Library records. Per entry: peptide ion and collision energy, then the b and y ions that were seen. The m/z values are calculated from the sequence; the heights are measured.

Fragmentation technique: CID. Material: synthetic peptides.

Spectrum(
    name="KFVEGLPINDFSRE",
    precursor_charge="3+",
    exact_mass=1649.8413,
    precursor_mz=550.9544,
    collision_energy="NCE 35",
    mzs=[196.100, 269.635, 276.171, 281.155, 304.162, 327.148, 337.697, 375.239, 384.170, 386.224, 391.194, 442.766, 489.238, 499.787, 504.282, 538.262, 557.301, 561.303, 574.291, 630.835, 638.812, 653.289, 674.351, 674.387, 688.346, 752.401, 761.880, 767.332, 771.440, 880.416, 884.524, 977.469, 998.567, 1113.594, 1147.574],
    intensities=[1, 1, 1, 1, 3, 2, 2, 9, 29, 42, 23, 14, 100, 19, 11, 26, 2, 4, 10, 13, 6, 29, 91, 91, 1, 30, 3, 47, 4, 3, 23, 4, 2, 1, 1],
    ann=["y3(2+)", "y4(2+)", "b2", "b5(2+)", "y2", "y5(2+)", "b6(2+)", "b3", "y6(2+)", "b7(2+)", "y3", "b8(2+)", "y8(2+)", "b9(2+)", "b4", "y4", "b10(2+)", "b5", "y10(2+)", "b11(2+)", "y11(2+)", "y5", "b12(2+)", "b6", "y12(2+)", "b13(2+)", "y13(2+)", "y6", "b7", "y7", "b8", "y8", "b9", "b10", "y10"]
)

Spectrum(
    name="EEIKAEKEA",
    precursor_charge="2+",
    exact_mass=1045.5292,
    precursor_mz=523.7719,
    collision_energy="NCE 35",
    mzs=[219.098, 259.092, 286.158, 338.187, 347.193, 350.679, 372.177, 394.729, 414.727, 459.251, 476.235, 479.248, 500.271, 547.272, 571.309, 675.367, 700.351, 788.451, 828.446, 917.494],
    intensities=[14, 32, 1, 6, 30, 2, 11, 72, 5, 21, 18, 100, 4, 45, 7, 55, 20, 54, 45, 1],
    ann=["y2", "b2", "b5(2+)", "y6(2+)", "y3", "b6(2+)", "b3", "y7(2+)", "b7(2+)", "y8(2+)", "y4", "b8(2+)", "b4", "y5", "b5", "y6", "b6", "y7", "b7", "y8"]
)

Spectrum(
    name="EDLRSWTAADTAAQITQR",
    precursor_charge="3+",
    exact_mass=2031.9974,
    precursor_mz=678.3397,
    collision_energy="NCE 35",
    mzs=[245.077, 259.158, 301.151, 303.178, 323.188, 358.161, 394.190, 394.225, 404.225, 444.714, 444.749, 480.233, 502.262, 514.262, 517.309, 537.781, 573.265, 573.299, 601.294, 623.789, 623.823, 645.368, 659.307, 694.826, 716.405, 758.855, 760.379, 787.373, 787.442, 815.397, 838.429, 865.921, 888.421, 888.490, 894.971, 929.950, 952.485, 959.458, 1003.517, 1030.495, 1074.554, 1145.522, 1145.591, 1246.570, 1246.639, 1317.607, 1388.644],
    intensities=[1, 8, 1, 24, 4, 3, 3, 3, 63, 9, 9, 3, 10, 8, 39, 6, 20, 20, 11, 38, 38, 56, 55, 23, 78, 29, 6, 20, 20, 100, 5, 71, 9, 9, 2, 44, 2, 19, 7, 10, 4, 7, 7, 1, 1, 4, 1],
    ann=["b2", "y4(2+)", "b5(2+)", "y2", "y5(2+)", "b3", "b6(2+)", "y7(2+)", "y3", "b7(2+)", "y8(2+)", "b8(2+)", "y9(2+)", "b4", "y4", "y10(2+)", "b10(2+)", "y11(2+)", "b5", "b11(2+)", "y12(2+)", "y5", "b12(2+)", "b13(2+)", "y6", "b14(2+)", "y14(2+)", "b6", "y7", "b15(2+)", "y15(2+)", "b16(2+)", "b7", "y8", "y16(2+)", "b17(2+)", "y17(2+)", "b8", "y9", "b9", "y10", "b10", "y11", "b11", "y12", "b12", "b13"]
)

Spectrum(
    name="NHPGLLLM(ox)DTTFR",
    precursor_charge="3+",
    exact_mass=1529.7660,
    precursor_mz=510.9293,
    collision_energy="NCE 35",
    mzs=[175.085, 175.119, 212.121, 252.109, 260.137, 262.645, 316.679, 320.158, 322.187, 349.162, 373.221, 393.676, 406.183, 423.235, 446.739, 450.218, 504.253, 519.267, 524.283, 554.776, 563.302, 605.300, 632.352, 639.310, 640.339, 678.834, 708.869, 745.436, 786.345, 892.471, 899.429, 1007.498],
    intensities=[5, 5, 1, 14, 2, 4, 8, 3, 19, 1, 85, 100, 2, 32, 93, 61, 37, 21, 23, 53, 2, 15, 95, 96, 48, 3, 3, 55, 82, 5, 7, 1],
    ann=["b3(2+)", "y1", "y3(2+)", "b2", "b5(2+)", "y4(2+)", "b6(2+)", "y5(2+)", "y2", "b3", "b7(2+)", "y6(2+)", "b4", "y3", "b8(2+)", "y7(2+)", "b9(2+)", "b5", "y4", "b10(2+)", "y9(2+)", "b11(2+)", "b6", "y5", "y11(2+)", "b12(2+)", "y12(2+)", "b7", "y6", "b8", "y7", "b9"]
)

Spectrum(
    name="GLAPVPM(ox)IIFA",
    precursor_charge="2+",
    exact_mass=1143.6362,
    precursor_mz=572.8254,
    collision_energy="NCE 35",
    mzs=[171.113, 237.123, 242.150, 339.203, 350.207, 438.271, 463.292, 535.324, 610.327, 682.359, 707.380, 795.443, 806.448, 903.501, 908.527, 974.538, 1055.596],
    intensities=[1, 12, 7, 2, 2, 80, 6, 1, 1, 9, 100, 4, 1, 15, 22, 1, 1],
    ann=["b2", "y2", "b3", "b4", "y3", "b5", "y4", "b6", "y5", "b7", "y6", "b8", "y7", "y8", "b9", "y9", "b10"]
)

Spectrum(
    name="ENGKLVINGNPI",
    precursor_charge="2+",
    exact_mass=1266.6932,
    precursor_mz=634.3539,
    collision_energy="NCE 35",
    mzs=[229.155, 244.093, 301.114, 321.184, 343.198, 400.219, 429.209, 463.259, 484.300, 514.262, 520.280, 542.293, 568.807, 627.346, 641.362, 726.414, 754.446, 839.499, 868.489, 925.510, 967.594, 1024.615, 1039.553, 1136.606, 1138.658],
    intensities=[84, 2, 1, 1, 5, 14, 12, 2, 3, 38, 8, 11, 22, 27, 11, 14, 43, 8, 19, 6, 2, 9, 100, 1, 1],
    ann=["y2", "b2", "b3", "b6(2+)", "y3", "y4", "b4", "b9(2+)", "y9(2+)", "y5", "b10(2+)", "b5", "b11(2+)", "y6", "b6", "y7", "b7", "y8", "b8", "b9", "y9", "y10", "b10", "b11", "y11"]
)

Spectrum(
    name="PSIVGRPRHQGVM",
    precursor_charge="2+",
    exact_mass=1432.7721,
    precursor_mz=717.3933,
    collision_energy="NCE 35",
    mzs=[249.127, 298.176, 306.148, 354.214, 364.187, 397.245, 432.264, 434.207, 454.266, 500.794, 519.275, 564.823, 571.266, 593.334, 610.367, 625.351, 642.868, 668.867, 727.367, 824.420, 863.521, 980.521, 1000.580, 1037.542, 1136.611, 1249.695, 1336.727],
    intensities=[6, 15, 1, 2, 1, 9, 3, 5, 4, 21, 7, 15, 45, 26, 83, 31, 83, 27, 2, 100, 35, 2, 2, 6, 5, 1, 1],
    ann=["y2", "b3", "y3", "b7(2+)", "y6(2+)", "b4", "b8(2+)", "y4", "b5", "b9(2+)", "y9(2+)", "b10(2+)", "y5", "b11(2+)", "b6", "y11(2+)", "b12(2+)", "y12(2+)", "y6", "y7", "b8", "y8", "b9", "y9", "y10", "y11", "y12"]
)

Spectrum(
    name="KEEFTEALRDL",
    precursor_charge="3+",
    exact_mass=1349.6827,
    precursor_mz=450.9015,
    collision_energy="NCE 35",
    mzs=[132.102, 194.097, 202.119, 247.129, 258.661, 294.179, 318.155, 358.701, 382.677, 387.187, 403.230, 409.224, 418.195, 474.737, 482.759, 516.314, 534.256, 547.280, 552.788, 587.351, 610.301, 635.304, 716.394, 764.346, 817.441, 835.383, 964.510],
    intensities=[28, 1, 5, 100, 6, 37, 18, 13, 23, 7, 32, 21, 67, 26, 4, 67, 15, 2, 19, 58, 51, 20, 10, 26, 1, 9, 1],
    ann=["y1", "b3(2+)", "y3(2+)", "y2", "y4(2+)", "y5(2+)", "b5(2+)", "y6(2+)", "b6(2+)", "b3", "y3", "y7(2+)", "b7(2+)", "b8(2+)", "y8(2+)", "y4", "b4", "y9(2+)", "b9(2+)", "y5", "b10(2+)", "b5", "y6", "b6", "y7", "b7", "y8"]
)